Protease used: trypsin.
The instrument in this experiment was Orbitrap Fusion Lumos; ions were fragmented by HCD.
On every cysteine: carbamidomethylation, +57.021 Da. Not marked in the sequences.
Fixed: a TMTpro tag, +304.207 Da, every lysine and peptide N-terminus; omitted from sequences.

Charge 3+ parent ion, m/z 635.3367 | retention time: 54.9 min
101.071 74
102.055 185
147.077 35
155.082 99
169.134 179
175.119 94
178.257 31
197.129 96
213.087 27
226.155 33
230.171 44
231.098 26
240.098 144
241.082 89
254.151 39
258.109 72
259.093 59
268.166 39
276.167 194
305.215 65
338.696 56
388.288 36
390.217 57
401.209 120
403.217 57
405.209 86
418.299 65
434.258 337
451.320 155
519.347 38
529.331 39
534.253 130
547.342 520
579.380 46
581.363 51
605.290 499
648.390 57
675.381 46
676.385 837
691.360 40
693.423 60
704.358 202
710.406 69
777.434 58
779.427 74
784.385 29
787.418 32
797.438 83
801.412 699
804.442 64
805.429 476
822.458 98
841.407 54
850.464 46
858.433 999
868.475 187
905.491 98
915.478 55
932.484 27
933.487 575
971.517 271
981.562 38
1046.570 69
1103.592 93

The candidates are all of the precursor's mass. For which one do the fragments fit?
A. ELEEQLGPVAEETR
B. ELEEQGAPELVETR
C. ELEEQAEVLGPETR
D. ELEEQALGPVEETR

Pick A, ELEEQLGPVAEETR. Counting the matched b and y ions gives 17 for A, 9 for B, 9 for C and 10 for D.

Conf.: firm
Ions assigned: 175.119 = y1 | 276.167 = y2 | 405.209 = y3 | 534.253 = y4 | 605.290 = y5 | 704.358 = y6 | 801.412 = y7 | 401.209 = y7²⁺ | 858.433 = y8 | 971.517 = y9 | 434.258 = b1 | 547.342 = b2 | 676.385 = b3 | 805.429 = b4 | 933.487 = b5 | 1046.570 = b6 | 1103.592 = b7 | 784.385 = y7-NH3 | 841.407 = y8-NH3 | 529.331 = b2-H2O | 787.418 = b4-H2O | 915.478 = b5-H2O | 519.347 = a2 | 648.390 = a3 | 777.434 = a4 | 905.491 = a5 | 155.082 = internal-GP | 169.134 = internal-PV-CO | 197.129 = internal-PV | 213.087 = internal-ET-H2O | 231.098 = internal-ET | 240.098 = internal-EQ-H2O | 241.082 = internal-EE-H2O | 254.151 = internal-GPV | 258.109 = internal-EQ | 259.093 = internal-EE | 268.166 = internal-LGP | 101.071 = immonium Q | 102.055 = immonium E | 305.215 = whole tag
Likely interfering peptide: LYESALTENQK (3+), giving 451.320 = y1 | 579.380 = y2 | 581.363 = b2 | 693.423 = y3 | 710.406 = b3 | 797.438 = b4 | 868.475 = b5 | 981.562 = b6